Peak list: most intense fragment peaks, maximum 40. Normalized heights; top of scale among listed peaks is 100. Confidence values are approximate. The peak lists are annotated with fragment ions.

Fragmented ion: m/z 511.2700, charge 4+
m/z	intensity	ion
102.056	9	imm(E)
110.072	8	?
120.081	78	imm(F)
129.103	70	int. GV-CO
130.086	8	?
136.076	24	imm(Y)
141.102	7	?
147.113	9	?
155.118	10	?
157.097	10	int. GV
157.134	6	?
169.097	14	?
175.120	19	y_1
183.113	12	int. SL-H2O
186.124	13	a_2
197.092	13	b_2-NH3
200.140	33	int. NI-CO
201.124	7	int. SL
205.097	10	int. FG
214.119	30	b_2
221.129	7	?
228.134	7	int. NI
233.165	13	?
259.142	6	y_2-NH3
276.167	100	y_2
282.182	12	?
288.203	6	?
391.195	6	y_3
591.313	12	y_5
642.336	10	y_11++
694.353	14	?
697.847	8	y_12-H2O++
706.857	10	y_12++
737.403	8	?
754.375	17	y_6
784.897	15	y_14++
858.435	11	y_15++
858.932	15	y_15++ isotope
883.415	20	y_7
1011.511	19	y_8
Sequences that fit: {"VNIFGVESGKKEYSLDTR": "99%"}
Modified residues: none | Calculated mass: 2041.0480 Da | Precursor error: +1.4 ppm | Intensity explained: 83% | Backbone bonds with an ion: 12 of 17 | Measured neutral mass: 2041.051 Da | Residues whose order the peaks leave open: V1-N2, G5-V6, S8-K10, S14-L15

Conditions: Sample species: Homo sapiens. Proteins were digested with trypsin. Dissociation method: HCD.